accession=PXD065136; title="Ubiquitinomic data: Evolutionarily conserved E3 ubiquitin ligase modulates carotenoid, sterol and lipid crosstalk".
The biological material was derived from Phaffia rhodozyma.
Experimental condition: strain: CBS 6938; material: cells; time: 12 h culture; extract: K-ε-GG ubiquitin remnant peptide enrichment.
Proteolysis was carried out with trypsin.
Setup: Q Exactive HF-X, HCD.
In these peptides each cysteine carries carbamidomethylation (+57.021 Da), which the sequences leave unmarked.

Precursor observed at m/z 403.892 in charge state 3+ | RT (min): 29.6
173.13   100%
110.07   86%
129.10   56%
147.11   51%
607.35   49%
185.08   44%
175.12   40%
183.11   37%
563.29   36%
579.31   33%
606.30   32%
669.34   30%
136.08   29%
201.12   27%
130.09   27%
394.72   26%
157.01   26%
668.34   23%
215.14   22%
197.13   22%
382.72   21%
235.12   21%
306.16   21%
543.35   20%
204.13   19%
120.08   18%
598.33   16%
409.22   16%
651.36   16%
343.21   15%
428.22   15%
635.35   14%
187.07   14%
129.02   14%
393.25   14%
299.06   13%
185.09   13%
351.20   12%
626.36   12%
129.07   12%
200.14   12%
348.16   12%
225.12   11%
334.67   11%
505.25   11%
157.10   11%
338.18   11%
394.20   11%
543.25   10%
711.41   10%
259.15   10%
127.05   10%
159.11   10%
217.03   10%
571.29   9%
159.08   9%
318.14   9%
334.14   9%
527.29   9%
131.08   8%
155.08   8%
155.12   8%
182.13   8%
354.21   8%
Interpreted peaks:
- 147.11: y1 +K
- 204.13: y2 +G
- 428.22: y4 +SH
- 527.29: y5 +V
- 598.33: y6 +A
- 711.41: y7 +L
- 129.07: b2 +GA
- 129.10: y1-18
- 130.09: y1-17
- 110.07: H immonium
Proposed sequence: GASPSVLAVSHGK
Probability correct: 99%
Next best: n/a
Chemical formula: C52H88N16O17; Theoretical neutral mass: 1208.6513 Da; Explained intensity: 22%; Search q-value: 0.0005; From protein: Transcription elongation factor SPT6 (A0A0F7SV41); Position in protein: 776-788; Taxon: Phaffia rhodozyma